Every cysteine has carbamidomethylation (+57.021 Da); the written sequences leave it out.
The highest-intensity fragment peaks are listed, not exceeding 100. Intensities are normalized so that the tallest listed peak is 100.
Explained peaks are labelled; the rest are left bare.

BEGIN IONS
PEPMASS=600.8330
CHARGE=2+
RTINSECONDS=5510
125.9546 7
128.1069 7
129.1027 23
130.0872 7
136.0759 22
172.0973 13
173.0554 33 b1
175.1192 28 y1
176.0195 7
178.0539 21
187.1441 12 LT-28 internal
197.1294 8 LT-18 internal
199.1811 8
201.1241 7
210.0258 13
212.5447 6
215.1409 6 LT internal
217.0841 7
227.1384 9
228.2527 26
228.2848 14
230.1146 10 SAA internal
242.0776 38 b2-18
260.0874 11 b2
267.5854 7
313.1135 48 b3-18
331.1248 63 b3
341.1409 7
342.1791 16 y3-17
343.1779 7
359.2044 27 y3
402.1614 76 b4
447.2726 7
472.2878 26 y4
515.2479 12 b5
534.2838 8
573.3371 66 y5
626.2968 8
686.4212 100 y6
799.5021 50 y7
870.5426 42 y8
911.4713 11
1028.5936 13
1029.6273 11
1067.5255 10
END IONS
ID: [Carbamyl]-ESAAILTLPSR 0.90
Molecular formula: C51H89N15O18 | Precursor mass error: +0.4 ppm | Matched intensity: 70% | Bond coverage: 9 of 10 | Precursor neutral mass: 1199.651 Da | Residues the ladder does not order: P9-S10

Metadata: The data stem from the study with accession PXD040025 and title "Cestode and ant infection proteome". The specimen is from Temnothorax nylanderi. For digestion, trypsin was used. Instrument and fragmentation method: Q Exactive HF, HCD.